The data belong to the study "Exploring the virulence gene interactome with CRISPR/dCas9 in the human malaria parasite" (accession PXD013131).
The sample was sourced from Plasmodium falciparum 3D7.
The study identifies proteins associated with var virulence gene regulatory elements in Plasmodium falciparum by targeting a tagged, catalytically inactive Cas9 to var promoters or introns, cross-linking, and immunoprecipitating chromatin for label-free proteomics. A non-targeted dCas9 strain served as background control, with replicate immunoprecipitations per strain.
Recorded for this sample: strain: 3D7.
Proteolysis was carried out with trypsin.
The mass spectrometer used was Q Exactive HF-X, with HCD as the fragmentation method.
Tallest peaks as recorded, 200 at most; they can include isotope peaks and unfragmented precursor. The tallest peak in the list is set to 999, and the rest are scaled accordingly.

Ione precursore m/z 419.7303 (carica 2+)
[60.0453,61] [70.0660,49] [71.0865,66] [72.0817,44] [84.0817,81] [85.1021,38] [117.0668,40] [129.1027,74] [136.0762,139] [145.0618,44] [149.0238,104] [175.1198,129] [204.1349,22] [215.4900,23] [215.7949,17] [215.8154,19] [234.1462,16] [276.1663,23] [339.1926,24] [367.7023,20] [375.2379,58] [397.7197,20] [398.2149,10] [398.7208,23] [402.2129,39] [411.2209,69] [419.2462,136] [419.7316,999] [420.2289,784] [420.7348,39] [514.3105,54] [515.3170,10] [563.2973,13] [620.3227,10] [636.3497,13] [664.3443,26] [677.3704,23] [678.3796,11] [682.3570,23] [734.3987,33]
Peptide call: SGYRVTR
Posterior probability: 95%
Other contenders: none in contention
Mods: none
Monoisotopic mass: 837.4457 Da
Mass error: +0.4 ppm
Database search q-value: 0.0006
Species: Plasmodium falciparum
Observed mass: 837.446 Da
Explained peaks: 60.0453 a1, 72.0817 imm(V), 117.0668 a2, 136.0762 imm(Y), 145.0618 b2, 175.1198 y1, 276.1663 y2, 339.1926 y5-NH3 2+, 367.7023 y6-NH3 2+, 375.2379 y3, 411.2209 p-NH3 2+, 419.7316 p 2+, 514.3105 y4-NH3, 515.3170 y4-NH3 M+1, 563.2973 b5, 636.3497 a6, 664.3443 b6, 677.3704 y5-NH3, 678.3796 y5-NH3 M+1, 734.3987 y6-NH3